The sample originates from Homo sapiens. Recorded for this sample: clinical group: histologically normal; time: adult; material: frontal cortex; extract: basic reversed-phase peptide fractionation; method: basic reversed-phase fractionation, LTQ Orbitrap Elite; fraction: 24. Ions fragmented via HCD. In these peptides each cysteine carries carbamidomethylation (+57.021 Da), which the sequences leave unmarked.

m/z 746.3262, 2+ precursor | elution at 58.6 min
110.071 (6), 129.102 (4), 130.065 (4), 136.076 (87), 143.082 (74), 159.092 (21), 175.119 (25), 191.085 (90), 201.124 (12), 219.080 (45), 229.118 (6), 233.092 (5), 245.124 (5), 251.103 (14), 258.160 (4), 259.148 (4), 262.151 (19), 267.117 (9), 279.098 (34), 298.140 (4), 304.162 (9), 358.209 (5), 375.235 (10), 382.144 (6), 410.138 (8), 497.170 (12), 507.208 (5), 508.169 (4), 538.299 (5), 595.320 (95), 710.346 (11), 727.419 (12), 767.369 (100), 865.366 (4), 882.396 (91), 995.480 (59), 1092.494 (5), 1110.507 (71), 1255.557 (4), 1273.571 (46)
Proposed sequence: SMYDLDGN[Deamidated]GYISR
Match probability: 99%
Mass error: +2.1 ppm; Stretches of unproven order: S1-M2
Matched peaks: 767.369 is y7, 595.320 is y5, 882.396 is y8, 191.085 is a2, 136.076 is immonium Y, 1110.507 is y10, 995.480 is y9, 1273.571 is y11, 219.080 is b2, 279.098 is internal-YD, 175.119 is y1, 262.151 is y2, 251.103 is internal-YD-CO, 497.170 is b4, 201.124 is internal-IS, 710.346 is y6, 375.235 is y3, 410.138 is internal-MYD, 382.144 is b3, 229.118 is internal-DL, 245.124 is y2-NH3, 1092.494 is y10-H2O, 538.299 is y4, 358.209 is y3-NH3, 507.208 is internal-YDLD, 1255.557 is y11-H2O, 865.366 is y8-NH3